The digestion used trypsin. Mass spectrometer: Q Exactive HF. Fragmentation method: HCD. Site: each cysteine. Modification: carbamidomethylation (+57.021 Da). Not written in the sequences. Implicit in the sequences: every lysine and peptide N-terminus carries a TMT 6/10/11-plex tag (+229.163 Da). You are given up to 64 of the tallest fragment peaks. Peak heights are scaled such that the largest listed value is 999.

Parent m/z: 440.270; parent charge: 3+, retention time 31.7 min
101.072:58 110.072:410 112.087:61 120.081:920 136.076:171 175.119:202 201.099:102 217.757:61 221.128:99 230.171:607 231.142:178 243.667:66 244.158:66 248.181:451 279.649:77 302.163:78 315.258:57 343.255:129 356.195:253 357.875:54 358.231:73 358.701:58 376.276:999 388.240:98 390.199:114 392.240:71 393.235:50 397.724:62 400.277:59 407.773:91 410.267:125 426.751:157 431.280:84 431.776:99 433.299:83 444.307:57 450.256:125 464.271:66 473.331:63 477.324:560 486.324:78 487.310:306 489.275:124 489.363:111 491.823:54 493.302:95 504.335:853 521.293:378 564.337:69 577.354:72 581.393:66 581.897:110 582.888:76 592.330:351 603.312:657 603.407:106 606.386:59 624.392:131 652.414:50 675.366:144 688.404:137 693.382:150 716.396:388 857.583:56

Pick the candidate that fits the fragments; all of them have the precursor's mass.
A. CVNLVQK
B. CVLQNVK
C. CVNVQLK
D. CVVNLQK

A; CVNLVQK. In terms of matched b and y ions, the counts are 7 for A, 3 for B, 5 for C and 4 for D.

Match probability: 0.99
Assigned peaks:
  376.276 y1
  504.335 y2
  603.312 b3
  230.171 cleaved tag
  716.396 b4
  487.310 y2-NH3
  688.404 a4
  489.275 b2
  390.199 b1
  603.407 y3
  486.324 y2-H2O
  244.158 y2-NH3 2+
  101.072 imm. Q
Probably co-isolated: YGAATFTK/3 at m/z 439.59, with b2 450.256, y2 477.324, b3 521.293, b4 592.330, y3 624.392, b5 693.382